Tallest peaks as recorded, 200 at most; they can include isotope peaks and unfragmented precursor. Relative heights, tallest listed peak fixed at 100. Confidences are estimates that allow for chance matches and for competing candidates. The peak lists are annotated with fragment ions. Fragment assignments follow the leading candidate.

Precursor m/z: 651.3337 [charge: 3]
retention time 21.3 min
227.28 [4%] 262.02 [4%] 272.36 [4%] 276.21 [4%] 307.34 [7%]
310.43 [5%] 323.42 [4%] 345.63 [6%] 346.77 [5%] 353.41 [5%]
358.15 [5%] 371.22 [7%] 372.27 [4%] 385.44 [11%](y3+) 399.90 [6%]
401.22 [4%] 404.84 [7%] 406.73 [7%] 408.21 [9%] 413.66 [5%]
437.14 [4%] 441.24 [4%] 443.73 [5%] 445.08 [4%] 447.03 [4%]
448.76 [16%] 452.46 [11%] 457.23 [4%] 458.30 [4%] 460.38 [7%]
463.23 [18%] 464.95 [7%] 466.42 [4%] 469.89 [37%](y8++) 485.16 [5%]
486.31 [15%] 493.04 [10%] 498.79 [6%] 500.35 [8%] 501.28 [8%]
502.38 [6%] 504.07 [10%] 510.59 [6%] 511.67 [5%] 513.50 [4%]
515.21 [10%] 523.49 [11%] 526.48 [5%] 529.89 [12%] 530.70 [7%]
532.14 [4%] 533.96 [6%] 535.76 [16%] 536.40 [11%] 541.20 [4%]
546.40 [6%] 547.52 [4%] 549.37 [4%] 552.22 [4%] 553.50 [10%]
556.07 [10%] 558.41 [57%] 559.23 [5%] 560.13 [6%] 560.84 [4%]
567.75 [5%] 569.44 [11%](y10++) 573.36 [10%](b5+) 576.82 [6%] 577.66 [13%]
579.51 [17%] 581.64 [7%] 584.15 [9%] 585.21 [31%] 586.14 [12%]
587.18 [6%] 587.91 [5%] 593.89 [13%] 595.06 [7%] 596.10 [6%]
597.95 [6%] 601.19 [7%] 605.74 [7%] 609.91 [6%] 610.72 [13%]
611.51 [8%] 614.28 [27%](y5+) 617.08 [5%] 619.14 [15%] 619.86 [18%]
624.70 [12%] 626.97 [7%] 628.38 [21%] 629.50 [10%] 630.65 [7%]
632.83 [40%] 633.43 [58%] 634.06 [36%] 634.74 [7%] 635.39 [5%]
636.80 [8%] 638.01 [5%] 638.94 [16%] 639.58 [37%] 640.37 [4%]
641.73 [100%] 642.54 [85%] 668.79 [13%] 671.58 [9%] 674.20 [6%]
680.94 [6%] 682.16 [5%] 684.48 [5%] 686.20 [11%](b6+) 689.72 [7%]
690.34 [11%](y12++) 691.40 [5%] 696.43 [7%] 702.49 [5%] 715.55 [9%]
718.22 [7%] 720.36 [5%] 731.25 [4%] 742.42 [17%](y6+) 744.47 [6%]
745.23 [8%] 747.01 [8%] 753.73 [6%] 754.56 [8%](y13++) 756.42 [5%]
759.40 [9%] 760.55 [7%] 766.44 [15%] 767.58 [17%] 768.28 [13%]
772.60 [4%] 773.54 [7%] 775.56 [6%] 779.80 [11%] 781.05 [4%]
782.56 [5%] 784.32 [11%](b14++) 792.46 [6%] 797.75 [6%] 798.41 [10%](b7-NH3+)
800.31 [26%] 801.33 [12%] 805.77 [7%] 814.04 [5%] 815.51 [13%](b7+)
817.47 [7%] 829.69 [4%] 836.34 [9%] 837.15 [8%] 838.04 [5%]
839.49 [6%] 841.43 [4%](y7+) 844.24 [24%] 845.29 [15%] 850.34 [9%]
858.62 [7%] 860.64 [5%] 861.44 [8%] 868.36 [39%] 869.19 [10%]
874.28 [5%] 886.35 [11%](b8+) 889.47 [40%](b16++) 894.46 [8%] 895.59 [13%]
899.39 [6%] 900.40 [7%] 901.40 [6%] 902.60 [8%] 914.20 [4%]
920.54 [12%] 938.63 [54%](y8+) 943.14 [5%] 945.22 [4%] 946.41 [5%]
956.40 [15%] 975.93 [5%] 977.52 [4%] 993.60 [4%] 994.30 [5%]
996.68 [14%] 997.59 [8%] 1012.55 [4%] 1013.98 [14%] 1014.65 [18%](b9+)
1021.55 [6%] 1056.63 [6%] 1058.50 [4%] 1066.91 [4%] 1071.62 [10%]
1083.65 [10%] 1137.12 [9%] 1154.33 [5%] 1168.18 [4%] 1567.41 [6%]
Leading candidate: QSDNQIEAQPVQTQPIR
Estimated confidence: 98%
PTMs: none
Elemental formula: C81H134N26O30
Calculated mass: 1950.9759 Da
Error: +1.7 ppm
Intensity explained: 14%
Protein match: Uncharacterized protein (ACWI_26520, A0A1F2PF80)
Protein positions: 33-49
Organism: Acetobacterium wieringae
Order not fixed by the main ion series: Q1-N4, T13-Q14, P15-I16

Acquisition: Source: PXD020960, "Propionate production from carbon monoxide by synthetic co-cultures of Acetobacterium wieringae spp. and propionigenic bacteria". Species listed for the study: Acetobacterium wieringae and Anaerotignum neopropionicum DSM 3847. The sample: strain: Acetobacterium wieringae strain JM + Anaerotignum neopropionicum DSM 3847; material: cell pellet; treatment: carbon monoxide with 20 mM acetate; medium: basal medium with 1 mM formate, 0.1 g/L yeast extract, 20 mM acetate, CO/N2/CO2 (50:30:20) headspace; time: day 15; extract: SDS lysate, in-gel trypsin digest; fraction: gel slice 3. Proteins were proteolysed with trypsin. Note that the data were acquired on LTQ Orbitrap with CID fragmentation. Fragments were measured at unit resolution, so match them within 0.5 m/z.